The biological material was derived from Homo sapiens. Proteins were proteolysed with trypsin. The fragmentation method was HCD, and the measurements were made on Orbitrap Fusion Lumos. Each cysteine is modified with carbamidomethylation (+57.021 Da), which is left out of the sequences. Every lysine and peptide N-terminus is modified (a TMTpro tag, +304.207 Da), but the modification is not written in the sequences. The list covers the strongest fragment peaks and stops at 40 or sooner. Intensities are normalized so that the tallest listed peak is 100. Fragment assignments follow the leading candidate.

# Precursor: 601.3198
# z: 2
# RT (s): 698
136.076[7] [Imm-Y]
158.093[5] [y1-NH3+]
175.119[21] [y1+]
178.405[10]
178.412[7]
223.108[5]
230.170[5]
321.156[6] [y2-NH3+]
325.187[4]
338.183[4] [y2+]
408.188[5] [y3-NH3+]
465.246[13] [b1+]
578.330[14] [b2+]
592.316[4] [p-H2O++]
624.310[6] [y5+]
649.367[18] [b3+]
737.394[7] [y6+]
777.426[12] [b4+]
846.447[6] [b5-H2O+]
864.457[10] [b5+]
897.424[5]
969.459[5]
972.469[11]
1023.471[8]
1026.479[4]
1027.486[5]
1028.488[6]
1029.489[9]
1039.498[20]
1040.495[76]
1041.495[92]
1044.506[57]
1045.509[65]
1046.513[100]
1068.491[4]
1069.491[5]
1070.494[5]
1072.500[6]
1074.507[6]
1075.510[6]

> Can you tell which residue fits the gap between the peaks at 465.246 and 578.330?
The observed gap, 113.084, agrees with the residue mass of leucine or isoleucine (L/I), 113.084.

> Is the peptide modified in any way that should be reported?
No modification to report.

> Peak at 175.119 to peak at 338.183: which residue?
The step is 163.064; tyrosine (Y) has residue mass 163.063 and matches it.

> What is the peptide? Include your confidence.
CIAQSYR
Probability correct: 0.99

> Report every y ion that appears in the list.
y1, y2, y5 and y6.

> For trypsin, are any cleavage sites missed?
No, none.

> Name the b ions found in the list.
b1, b2, b3, b4 and b5.